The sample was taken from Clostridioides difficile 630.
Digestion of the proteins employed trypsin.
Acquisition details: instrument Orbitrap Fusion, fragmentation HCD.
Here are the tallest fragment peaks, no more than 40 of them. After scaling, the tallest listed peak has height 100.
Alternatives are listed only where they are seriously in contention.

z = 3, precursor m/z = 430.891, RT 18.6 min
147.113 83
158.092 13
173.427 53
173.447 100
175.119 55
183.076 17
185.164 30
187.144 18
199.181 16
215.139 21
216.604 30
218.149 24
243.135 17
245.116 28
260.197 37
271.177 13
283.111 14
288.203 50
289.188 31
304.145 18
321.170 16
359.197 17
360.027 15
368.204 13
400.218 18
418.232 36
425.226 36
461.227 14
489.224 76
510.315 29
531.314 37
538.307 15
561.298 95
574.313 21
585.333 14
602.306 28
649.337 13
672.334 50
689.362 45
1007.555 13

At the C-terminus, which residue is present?
Arginine (R).

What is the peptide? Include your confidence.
{"RM[+15.9949]QGLQGSEIR": "99%"}

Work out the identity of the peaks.
175.119 (y1 +R), 288.203 (y2 +I), 561.298 (y5 +GSE), 689.362 (y6 +Q), 304.145 (b2 +RM[+15.9949]), 216.604 (b3^2 +Q), 489.224 (b4 +G), 245.116 (b4^2), 602.306 (b5 +L), 158.092 (y1-NH3), 271.177 (y2-NH3), 400.218 (y3-NH3), 672.334 (y6-NH3), 368.204 (b3-CH4SO), 425.226 (b4-CH4SO), 538.307 (b5-CH4SO), 461.227 (a4), 574.313 (a5), 215.139 (int EI-CO), 243.135 (int EI)

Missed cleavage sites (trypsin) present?
It contains 1, located after R1.

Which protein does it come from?
Aminotransferase (CD630_36640, Q181R8), residues 8 to 18.